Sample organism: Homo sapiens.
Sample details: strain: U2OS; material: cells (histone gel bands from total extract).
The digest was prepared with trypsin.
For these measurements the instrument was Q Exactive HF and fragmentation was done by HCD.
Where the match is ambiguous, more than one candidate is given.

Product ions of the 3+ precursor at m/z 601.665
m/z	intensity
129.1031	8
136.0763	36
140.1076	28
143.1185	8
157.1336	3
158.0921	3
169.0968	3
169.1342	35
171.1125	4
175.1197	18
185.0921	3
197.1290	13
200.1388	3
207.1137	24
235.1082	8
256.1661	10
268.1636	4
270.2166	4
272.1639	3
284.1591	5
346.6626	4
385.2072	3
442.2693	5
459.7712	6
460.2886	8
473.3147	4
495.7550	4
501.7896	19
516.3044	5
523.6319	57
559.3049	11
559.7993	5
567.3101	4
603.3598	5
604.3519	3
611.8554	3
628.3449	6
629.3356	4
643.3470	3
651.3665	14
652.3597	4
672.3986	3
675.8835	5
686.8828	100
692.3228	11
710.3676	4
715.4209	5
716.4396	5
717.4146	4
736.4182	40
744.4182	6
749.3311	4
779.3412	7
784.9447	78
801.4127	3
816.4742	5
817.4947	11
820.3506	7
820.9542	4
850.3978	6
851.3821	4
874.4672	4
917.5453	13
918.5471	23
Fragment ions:
m/z 175.1197: y1 +R
m/z 460.2886: y4 +VVS
m/z 501.7896: y9 2+
m/z 559.3049: y10 2+ +D
m/z 651.3665: y11 2+ +K[+56.0262]
m/z 686.8828: y12 2+ +A
m/z 736.4182: y13 2+ +V
m/z 784.9447: y14 2+ +P
m/z 523.6319: y14 3+
m/z 235.1082: b2 +YA
m/z 801.4127: b7
m/z 158.0921: y1-NH3
m/z 207.1137: a2
m/z 143.1185: internal-VA-CO
m/z 169.0968: internal-AP
m/z 169.1342: internal-PV-CO
m/z 171.1125: internal-VA
m/z 197.1290: internal-PV
m/z 256.1661: internal-AK[+56.0262]
m/z 272.1639: internal-LAS
m/z 136.0763: immonium Y
Potential peptides: {"YAPVAK[+56.0262]DLASRDVVSR": "90%"}
Modifications: propionylation on K6
Formula: C79H131N23O25
Monoisotopic mass: 1801.9686 Da
Explained intensity: 66%
Bonds covered: 8 of 15
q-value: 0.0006
Protein: Succinate dehydrogenase [ubiquinone] flavoprotein subunit, mitochondrial (SDHA, P31040)
Residues: 330-345
Organism: Homo sapiens
Measured neutral mass: 1801.973 Da